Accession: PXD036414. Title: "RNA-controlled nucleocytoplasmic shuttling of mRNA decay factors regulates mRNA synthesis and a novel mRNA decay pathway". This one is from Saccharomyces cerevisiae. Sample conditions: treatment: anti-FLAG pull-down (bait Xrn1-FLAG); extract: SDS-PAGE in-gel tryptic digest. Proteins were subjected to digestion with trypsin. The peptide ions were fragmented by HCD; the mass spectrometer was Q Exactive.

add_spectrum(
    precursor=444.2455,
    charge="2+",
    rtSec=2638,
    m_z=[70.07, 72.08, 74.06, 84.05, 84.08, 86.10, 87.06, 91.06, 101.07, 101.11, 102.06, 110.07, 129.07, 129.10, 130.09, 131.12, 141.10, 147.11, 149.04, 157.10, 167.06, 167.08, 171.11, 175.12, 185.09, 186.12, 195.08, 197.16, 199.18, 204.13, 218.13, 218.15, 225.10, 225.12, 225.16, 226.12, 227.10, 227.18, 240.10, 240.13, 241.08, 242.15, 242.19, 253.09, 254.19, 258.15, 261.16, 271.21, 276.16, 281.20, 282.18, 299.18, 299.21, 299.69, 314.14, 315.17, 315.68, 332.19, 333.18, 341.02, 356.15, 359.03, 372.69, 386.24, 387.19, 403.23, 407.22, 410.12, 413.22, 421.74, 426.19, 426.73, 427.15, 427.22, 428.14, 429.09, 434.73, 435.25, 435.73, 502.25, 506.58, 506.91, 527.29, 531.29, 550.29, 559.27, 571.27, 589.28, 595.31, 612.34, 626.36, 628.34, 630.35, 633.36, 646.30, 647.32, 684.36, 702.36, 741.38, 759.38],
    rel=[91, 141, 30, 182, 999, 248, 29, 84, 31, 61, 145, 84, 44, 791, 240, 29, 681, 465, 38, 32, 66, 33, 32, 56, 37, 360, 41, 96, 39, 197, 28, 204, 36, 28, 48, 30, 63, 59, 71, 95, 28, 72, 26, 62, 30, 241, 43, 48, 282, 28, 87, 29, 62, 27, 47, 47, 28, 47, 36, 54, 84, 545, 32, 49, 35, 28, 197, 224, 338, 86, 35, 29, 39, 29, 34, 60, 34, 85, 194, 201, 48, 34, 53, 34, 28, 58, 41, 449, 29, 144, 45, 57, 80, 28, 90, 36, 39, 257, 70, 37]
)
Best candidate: K(cam)LSPEEK
Match probability: 70%
Alternative assignments: (cam)-KLSPEEK (prob. 20%)
Protein match: 5'-3' exoribonuclease 1 (XRN1, P22147)
Residues: 662-668
Ion assignments (first sequence):
70.07: imm. P
84.05: imm. E-H2O
84.08: imm. K-NH3
86.10: imm. L/I
101.11: imm. K
102.06: imm. E
129.10: y1-H2O
130.09: y1-NH3
147.11: y1
242.15: b4 2+
258.15: y2-H2O
271.21: a2
276.16: y2
281.20: b2-H2O
282.18: b2-NH3
299.21: b2
314.14: int SPE
356.15: int PEE
386.24: b3
387.19: y3-H2O
435.25: prec-H2O 2+
435.73: prec-NH3 2+
502.25: y4
571.27: y5-H2O
589.28: y5
595.31: b5-NH3
612.34: b5
684.36: y6-H2O
702.36: y6
741.38: b6